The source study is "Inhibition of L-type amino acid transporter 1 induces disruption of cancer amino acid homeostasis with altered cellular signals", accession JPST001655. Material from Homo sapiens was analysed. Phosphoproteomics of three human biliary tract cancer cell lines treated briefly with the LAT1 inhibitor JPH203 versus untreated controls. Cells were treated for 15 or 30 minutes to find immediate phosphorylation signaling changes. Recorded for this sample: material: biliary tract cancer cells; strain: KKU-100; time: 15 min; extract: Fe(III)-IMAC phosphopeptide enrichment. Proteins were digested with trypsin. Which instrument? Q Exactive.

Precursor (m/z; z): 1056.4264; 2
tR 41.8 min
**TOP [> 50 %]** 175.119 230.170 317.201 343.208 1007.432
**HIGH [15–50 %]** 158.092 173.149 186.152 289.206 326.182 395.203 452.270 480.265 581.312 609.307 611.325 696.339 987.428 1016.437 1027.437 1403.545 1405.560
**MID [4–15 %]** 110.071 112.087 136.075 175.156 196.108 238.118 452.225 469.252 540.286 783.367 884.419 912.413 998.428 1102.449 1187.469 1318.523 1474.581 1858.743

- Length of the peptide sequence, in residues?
  Residue count: 17.

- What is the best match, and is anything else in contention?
  (tmt)-SYESSEDC(cam)SEAAGS(ph)PAR - near certain, 99%

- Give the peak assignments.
  112.09 (imm. R-NH3) | 136.08 (imm. Y) | 158.09 (y1-NH3) | 175.12 (y1) | 230.17 (tag ion) | 289.21 (a1) | 317.20 (b1) | 326.18 (y3-NH3) | 343.21 (y3) | 452.27 (a2) | 469.25 (y5-H3PO4) | 480.27 (b2) | 540.29 (y6-H3PO4) | 581.31 (a3) | 609.31 (b3) | 611.33 (y7-H3PO4) | 696.34 (b4) | 783.37 (b5) | 884.42 (a6) | 912.41 (b6) | 987.43 (y10-H3PO4) | 1007.43 (precursor-H3PO4 2+) | 1027.44 (b7) | 1102.45 (y11-H3PO4) | 1187.47 (b8) | 1318.52 (y13-H3PO4) | 1403.55 (b10) | 1405.56 (y14-H3PO4) | 1474.58 (b11)

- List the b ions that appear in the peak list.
  b1, b2, b3, b4, b5, b6, b7, b8, b10 and b11.

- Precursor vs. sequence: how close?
  m/z (calc) = 1056.4250; error = +1.4 ppm.

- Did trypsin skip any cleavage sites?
  No missed sites.